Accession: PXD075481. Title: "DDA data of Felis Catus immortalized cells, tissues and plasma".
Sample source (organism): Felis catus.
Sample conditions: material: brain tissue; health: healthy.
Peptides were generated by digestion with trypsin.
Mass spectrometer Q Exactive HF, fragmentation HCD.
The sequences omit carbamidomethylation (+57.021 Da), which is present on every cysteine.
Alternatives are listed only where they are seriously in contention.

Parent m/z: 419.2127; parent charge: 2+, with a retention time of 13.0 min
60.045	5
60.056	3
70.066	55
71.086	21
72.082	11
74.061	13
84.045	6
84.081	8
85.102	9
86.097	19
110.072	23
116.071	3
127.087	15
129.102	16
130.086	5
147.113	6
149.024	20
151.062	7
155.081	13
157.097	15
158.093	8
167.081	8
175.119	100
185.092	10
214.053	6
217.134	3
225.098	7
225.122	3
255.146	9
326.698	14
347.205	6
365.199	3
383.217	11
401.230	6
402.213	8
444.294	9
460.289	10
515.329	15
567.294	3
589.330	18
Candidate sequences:
- TM[Oxidation]ELTAR | 0.99
Mods: oxidation on M2 | Calculated monoisotopic mass: 836.4062 Da | Error: +5.5 ppm | Intensity explained: 36% | Neutral mass: 836.411 Da | Residues whose order the peaks leave open: T1-M2, T5-A6
Annotated peaks:
74.061: a1
84.045: E-H2O immonium
86.097: L/I immonium
158.093: y1-NH3
175.119: y1
185.092: b2-CH4SO
347.205: y3
460.289: y4
589.330: y5